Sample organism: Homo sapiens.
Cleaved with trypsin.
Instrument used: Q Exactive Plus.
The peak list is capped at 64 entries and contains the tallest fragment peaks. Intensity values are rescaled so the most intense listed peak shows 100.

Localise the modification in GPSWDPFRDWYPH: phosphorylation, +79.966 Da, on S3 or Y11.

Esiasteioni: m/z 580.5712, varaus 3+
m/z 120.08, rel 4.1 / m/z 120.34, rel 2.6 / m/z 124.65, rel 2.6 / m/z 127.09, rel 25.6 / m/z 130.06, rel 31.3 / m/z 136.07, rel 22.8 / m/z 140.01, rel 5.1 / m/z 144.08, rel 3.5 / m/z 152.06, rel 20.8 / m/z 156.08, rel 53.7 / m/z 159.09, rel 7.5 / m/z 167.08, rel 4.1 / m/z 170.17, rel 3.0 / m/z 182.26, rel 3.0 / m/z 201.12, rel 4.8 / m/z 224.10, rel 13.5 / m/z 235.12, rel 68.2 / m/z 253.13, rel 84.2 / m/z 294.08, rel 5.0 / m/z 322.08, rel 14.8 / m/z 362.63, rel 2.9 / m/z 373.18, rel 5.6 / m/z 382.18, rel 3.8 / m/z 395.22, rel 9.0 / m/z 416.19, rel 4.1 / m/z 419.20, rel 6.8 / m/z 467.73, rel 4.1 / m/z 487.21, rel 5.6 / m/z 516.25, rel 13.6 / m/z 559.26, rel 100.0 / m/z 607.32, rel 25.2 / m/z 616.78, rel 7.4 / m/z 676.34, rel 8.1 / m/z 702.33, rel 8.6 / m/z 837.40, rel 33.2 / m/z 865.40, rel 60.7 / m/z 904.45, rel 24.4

The modification must be on S3, not on Y11, to fit b3 at 322.08, y8^2+ at 559.26 and y9^2+ at 616.78. It sits on S3: GPS(+79.97)WDPFRDWYPH.

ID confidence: 0.99
Annotation: immonium F at 120.08, a2 at 127.09, immonium Y at 136.07, y1 at 156.08, immonium W at 159.09, b3-98 at 224.10, y2-18 at 235.12, y2 at 253.13, a3 at 294.08, b3 at 322.08, y3 at 416.19, internal FRD at 419.20, internal DPFR at 516.25, y8^2+ at 559.26, y9^2+ at 616.78, internal PFRDW at 702.33, internal PFRDWY at 865.40